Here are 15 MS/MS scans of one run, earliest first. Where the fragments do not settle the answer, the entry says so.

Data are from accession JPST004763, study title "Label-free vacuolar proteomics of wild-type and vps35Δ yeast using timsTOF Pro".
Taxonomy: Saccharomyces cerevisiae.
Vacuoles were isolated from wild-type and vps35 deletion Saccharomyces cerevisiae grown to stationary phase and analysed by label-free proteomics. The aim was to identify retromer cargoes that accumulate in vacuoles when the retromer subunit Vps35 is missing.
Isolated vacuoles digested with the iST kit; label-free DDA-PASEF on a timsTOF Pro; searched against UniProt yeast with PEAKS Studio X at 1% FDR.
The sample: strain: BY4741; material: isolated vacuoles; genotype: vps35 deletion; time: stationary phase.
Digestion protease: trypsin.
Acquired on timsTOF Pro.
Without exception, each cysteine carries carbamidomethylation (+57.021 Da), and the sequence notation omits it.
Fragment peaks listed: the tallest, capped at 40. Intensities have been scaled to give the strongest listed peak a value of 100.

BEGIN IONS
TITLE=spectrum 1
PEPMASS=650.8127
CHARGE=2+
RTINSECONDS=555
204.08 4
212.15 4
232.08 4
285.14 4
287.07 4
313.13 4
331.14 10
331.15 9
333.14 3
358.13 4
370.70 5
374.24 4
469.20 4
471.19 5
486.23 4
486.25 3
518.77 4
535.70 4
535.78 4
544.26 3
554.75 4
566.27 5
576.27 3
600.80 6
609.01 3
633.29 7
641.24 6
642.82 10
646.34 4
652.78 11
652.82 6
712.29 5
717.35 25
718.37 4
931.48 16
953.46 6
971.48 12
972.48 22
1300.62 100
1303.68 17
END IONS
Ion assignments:
717.35,y6
931.48,y8 +TL
471.19,b4
566.27,b5-H2O
554.75,b10-H2O++
1300.62,p
Ranked matches:
1) MTHTLPSEQTR, highly likely, 90%

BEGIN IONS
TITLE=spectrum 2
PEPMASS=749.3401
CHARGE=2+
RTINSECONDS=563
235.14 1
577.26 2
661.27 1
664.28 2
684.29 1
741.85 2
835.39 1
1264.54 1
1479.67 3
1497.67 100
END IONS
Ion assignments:
577.26,b5
664.28,b6 +S
1264.54,b12
1497.67,p
Ranked matches:
1) KDGFESAVGEEDSK, about even, 60%

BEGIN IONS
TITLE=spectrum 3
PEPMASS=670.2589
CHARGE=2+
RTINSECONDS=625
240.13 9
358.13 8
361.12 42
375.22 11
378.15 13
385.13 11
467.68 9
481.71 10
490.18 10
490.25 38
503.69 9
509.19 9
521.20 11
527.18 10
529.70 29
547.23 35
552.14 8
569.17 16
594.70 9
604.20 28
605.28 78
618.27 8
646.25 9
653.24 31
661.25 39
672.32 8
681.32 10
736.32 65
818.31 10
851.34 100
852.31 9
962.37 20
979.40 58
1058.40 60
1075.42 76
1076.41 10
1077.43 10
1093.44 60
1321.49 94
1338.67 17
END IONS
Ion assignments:
375.22,y3 +VEK
490.25,y4 +D
605.28,y5 +D
736.32,y6 +M
851.34,y7 +D
979.40,y8 +Q
1093.44,y9 +N
547.23,y9++
361.12,b3 +DMN
604.20,b5 +QD
962.37,y8-NH3
1075.42,y9-H2O
1076.41,y9-NH3
661.25,p-H2O++
358.13,internal NQD
Ranked matches:
1) DMNQDMDDVEK, almost certain, 99%

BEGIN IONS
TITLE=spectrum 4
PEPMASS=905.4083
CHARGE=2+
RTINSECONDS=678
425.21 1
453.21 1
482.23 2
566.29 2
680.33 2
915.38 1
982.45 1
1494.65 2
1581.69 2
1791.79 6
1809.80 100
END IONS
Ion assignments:
482.23,y4
915.38,y8
1494.65,y13
1581.69,y14 +S
453.21,b4
566.29,b5 +I
680.33,b6 +N
982.45,b9 +TNS
425.21,a4
1809.80,p
Ranked matches:
1) DLSHINTNSSCVGYDK, highly likely, 90%

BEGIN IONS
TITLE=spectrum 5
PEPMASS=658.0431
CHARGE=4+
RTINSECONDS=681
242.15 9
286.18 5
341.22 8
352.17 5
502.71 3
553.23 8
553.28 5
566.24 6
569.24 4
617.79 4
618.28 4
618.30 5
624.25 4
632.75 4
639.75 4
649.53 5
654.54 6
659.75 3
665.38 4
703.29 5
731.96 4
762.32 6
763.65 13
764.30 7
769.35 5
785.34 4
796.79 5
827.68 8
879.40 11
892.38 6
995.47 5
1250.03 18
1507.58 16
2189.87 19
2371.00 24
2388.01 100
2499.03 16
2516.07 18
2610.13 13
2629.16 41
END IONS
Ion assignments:
632.75,y10++
1507.58,y12 +NE
2189.87,y18
763.65,y19+++ +V
2388.01,y20 +V
2516.07,y21 +Q
242.15,b2 +LQ
341.22,b3 +V
566.24,y9-H2O++
2371.00,y20-NH3
2499.03,y21-NH3
1250.03,y21-NH3++
553.28,b10-NH3++
2629.16,p
286.18,internal VVS
Ranked matches:
1) LQVVSHETDINEDEEEAHYEDK, highly likely, 90%

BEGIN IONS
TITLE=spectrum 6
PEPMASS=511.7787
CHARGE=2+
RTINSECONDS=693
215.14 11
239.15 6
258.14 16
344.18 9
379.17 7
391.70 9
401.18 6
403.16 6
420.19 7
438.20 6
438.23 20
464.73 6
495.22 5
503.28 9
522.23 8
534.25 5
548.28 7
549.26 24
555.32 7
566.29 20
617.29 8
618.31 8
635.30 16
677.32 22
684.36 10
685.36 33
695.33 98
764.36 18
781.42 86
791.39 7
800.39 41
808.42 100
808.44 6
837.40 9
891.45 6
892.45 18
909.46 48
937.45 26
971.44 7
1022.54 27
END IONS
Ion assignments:
438.23,y3 +YQK
566.29,y4 +Q
695.33,y5 +E
808.42,y6 +L
909.46,y7 +T
215.14,b2 +LT
258.14,y2-NH3
548.28,y4-H2O
549.26,y4-NH3
677.32,y5-H2O
791.39,y6-NH3
891.45,y7-H2O
1022.54,p
344.18,internal TLE
420.19,internal QYQ
534.25,internal LEQY
Ranked matches:
1) LTLEQYQK, almost certain, 99%

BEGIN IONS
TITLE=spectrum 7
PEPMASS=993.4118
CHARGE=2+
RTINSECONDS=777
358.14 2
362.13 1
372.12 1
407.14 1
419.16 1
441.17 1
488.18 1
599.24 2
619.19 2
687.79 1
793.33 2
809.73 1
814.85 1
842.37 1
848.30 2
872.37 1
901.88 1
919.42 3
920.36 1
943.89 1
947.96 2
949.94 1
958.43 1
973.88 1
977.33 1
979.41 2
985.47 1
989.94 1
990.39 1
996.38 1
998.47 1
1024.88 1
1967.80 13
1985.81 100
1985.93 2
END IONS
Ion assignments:
599.24,y4
793.33,y6 +GH
979.41,b8
920.36,b15++
419.16,y3-NH3
990.39,y8-NH3
848.30,b7-H2O
1985.81,p
Ranked matches:
1) ENDQYDTLDVGHYCEK, highly likely, 90%

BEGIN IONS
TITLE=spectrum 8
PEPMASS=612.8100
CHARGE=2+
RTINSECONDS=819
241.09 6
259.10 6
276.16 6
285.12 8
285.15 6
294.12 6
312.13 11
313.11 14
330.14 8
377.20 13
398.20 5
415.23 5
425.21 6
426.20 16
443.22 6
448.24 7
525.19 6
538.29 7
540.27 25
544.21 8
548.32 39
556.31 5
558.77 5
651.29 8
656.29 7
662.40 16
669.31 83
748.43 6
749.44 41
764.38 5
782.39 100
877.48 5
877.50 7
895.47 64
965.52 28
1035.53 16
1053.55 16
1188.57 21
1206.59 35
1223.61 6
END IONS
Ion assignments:
276.16,y2 +EK
377.20,y3 +T
540.27,y4 +Y
669.31,y5 +E
782.39,y6 +L
895.47,y7 +L
448.24,y7++
1053.55,y9 +SA
259.10,b3 +GNS
330.14,b4 +A
443.22,b5 +L
556.31,b6 +L
651.29,y5-H2O
764.38,y6-H2O
1035.53,y9-H2O
241.09,b3-H2O
312.13,b4-H2O
313.11,b4-NH3
425.21,b5-H2O
426.20,b5-NH3
538.29,b6-H2O
415.23,a5
Ranked matches:
1) GNSALLEYTEK, almost certain, 99%

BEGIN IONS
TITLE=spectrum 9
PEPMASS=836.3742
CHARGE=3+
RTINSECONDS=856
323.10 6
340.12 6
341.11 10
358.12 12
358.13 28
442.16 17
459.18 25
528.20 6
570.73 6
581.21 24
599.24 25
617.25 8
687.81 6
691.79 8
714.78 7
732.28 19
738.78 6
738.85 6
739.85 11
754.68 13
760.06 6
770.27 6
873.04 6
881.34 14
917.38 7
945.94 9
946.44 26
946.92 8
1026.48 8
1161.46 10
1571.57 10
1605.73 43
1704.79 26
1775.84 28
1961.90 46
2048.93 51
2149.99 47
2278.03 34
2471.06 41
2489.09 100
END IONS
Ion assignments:
738.85,y14++
1605.73,y15 +E
1704.79,y16 +V
1775.84,y17 +A
945.94,y18++ +D
1961.90,y19 +A
2048.93,y20 +S
2149.99,y21 +T
2278.03,y22 +Q
358.13,b3 +DNQ
459.18,b4 +T
617.25,b6 +SA
732.28,b7 +D
341.11,b3-NH3
442.16,b4-NH3
528.20,b5-H2O
599.24,b6-H2O
Ranked matches:
1) DNQTSADAVEDGQNTGAMSHAFIK, highly likely, 90%

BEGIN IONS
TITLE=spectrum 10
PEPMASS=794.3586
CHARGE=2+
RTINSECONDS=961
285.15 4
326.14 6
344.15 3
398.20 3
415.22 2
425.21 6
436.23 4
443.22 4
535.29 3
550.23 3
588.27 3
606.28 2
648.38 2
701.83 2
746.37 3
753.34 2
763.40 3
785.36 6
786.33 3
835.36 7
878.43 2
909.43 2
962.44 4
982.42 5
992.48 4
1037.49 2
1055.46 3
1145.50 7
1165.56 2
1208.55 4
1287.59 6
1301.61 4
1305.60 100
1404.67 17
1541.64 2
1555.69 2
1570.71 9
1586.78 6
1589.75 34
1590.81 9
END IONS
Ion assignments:
550.23,y5
835.36,y8 +GDL
982.42,y9 +F
1145.50,y10 +Y
344.15,b4
443.22,b5 +V
606.28,b6 +Y
753.34,b7 +F
326.14,b4-H2O
425.21,b5-H2O
588.27,b6-H2O
415.22,a5
785.36,p-H2O++
Ranked matches:
1) GGQTVYFGDLGEGCK, highly likely, 90%

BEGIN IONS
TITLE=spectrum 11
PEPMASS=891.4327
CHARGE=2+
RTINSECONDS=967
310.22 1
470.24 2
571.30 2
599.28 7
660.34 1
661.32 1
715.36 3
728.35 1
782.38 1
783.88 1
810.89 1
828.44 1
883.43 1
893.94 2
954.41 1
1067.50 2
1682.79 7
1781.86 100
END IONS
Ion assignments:
715.36,y6
828.44,y7 +L
1682.79,y14
310.22,b3 +VPL
470.24,b4 +C
599.28,b5 +E
954.41,b8 +PEE
1067.50,b9 +L
1781.86,p
Ranked matches:
1) VPLCEPEELPDDIQK, highly likely, 90%

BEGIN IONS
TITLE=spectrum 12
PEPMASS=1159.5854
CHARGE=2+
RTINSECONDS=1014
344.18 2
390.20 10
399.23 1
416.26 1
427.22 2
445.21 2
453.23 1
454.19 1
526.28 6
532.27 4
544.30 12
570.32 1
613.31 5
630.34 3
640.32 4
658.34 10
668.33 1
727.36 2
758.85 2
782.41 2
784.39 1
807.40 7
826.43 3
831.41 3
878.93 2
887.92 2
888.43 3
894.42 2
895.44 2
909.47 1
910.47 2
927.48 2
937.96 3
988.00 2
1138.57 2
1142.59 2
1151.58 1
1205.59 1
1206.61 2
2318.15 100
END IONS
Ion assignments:
390.20,y3 +NEK
532.27,y5 +AA
807.40,y7 +FQ
894.42,y8 +S
887.92,y17++
988.00,y19++ +TV
344.18,b3 +TIE
544.30,b5 +TV
658.34,b6 +N
826.43,b8 +PA
927.48,b9 +T
878.93,y17-H2O++
427.22,b4-H2O
526.28,b5-H2O
640.32,b6-H2O
909.47,b9-H2O
910.47,b9-NH3
630.34,a6
2318.15,p
888.43,y17++ iso1
Ranked matches:
1) TIETVNPATGEPITSFQAANEK, highly likely, 90%

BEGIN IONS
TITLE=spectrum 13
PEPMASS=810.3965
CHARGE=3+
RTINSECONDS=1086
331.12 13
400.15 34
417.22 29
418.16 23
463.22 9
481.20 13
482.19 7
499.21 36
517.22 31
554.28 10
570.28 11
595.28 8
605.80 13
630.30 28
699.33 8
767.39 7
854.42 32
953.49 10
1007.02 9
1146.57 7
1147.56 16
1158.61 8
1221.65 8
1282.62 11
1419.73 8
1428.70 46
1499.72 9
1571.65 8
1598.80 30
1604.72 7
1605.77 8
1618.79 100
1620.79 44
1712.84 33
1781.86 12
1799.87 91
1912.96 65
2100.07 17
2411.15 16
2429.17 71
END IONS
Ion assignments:
417.22,y4
554.28,y5 +H
767.39,y8 +GGV
854.42,y9 +S
953.49,y10 +V
570.28,y12++ +GE
605.80,y13++ +A
1428.70,y15 +FA
1598.80,y17 +GI
1712.84,y18 +N
1799.87,y19 +S
1912.96,y20 +L
331.12,b3 +NSE
418.16,b4 +S
517.22,b5 +V
630.30,b6 +L
1781.86,y19-H2O
400.15,b4-H2O
499.21,b5-H2O
699.33,b7-H2O
2429.17,p
Ranked matches:
1) NSESVLSNGIFAAGEVSGGVHGANR, almost certain, 99%

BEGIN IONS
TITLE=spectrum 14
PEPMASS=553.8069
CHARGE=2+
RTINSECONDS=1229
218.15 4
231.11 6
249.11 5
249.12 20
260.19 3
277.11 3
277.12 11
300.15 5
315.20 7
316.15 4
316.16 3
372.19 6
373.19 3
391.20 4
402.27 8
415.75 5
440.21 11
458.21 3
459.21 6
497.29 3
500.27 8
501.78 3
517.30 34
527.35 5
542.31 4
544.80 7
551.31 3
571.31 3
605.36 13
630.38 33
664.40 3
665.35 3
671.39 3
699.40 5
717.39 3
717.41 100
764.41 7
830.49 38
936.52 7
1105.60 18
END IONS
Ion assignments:
218.15,y2 +AK
402.27,y4 +LA
517.30,y5 +D
630.38,y6 +L
717.41,y7 +S
830.49,y8 +L
415.75,y8++
277.12,b2 +EF
500.27,y5-NH3
699.40,y7-H2O
372.19,b3-H2O
249.12,a2
544.80,p-H2O++
300.15,internal DLA
316.15,internal SLD
Ranked matches:
1) EFLSLDLAAK, almost certain, 99%

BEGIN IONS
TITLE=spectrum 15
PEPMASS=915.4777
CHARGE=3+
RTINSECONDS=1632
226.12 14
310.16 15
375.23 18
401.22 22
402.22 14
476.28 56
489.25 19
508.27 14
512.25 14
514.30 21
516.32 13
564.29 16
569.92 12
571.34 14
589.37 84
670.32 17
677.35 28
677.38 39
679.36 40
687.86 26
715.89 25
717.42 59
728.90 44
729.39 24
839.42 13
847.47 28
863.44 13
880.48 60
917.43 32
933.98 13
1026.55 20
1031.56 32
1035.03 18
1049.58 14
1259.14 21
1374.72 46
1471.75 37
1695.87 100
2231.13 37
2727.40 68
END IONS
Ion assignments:
375.23,y3 +ISR
476.28,y4 +T
589.37,y5 +L
717.42,y6 +Q
880.48,y7 +Y
1695.87,y14
2231.13,y19
401.22,b4
514.30,b5 +L
677.38,b6 +Y
847.47,b8 +GL
1049.58,b10 +TT
1031.56,b10-H2O
226.12,internal PQ
Ranked matches:
1) IVMGLYGLTTPQTVENFYQLTISR, highly likely, 90%